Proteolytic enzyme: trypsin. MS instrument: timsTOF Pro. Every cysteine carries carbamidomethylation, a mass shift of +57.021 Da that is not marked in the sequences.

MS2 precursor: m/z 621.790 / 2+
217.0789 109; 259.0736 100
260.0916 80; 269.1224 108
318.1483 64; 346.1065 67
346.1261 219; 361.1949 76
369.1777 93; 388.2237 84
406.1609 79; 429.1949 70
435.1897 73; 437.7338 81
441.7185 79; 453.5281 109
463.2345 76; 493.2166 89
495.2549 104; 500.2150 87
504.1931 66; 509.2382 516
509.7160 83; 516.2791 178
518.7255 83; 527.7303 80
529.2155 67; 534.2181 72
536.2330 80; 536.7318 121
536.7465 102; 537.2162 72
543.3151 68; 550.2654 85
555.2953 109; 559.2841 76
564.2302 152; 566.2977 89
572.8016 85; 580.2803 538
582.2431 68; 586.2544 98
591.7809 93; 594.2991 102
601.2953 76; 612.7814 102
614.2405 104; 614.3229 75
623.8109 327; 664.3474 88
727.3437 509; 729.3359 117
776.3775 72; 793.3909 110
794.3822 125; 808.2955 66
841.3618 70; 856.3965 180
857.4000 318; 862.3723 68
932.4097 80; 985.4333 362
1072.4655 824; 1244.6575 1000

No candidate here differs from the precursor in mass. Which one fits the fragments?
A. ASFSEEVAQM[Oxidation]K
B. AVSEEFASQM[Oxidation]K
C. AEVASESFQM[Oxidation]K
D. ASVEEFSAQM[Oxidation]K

B
Series b and y, matched ions: 0 for A, 8 for B, 0 for C and 5 for D.

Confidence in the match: very high
Peak annotations: internal SEE at 346.1261, b4-H2O at 369.1777, internal EEF at 406.1609, internal EFAS at 435.1897, y8(2+) at 493.2166, y4 at 509.2382, y5-CH4SO at 516.2791, y9-H2O(2+) at 527.7303, y9(2+) at 536.7318, y5 at 580.2803, p-H2O(2+) at 612.7814, y6 at 727.3437, y7 at 856.3965, b9-NH3 at 932.4097, y8 at 985.4333, y9 at 1072.4655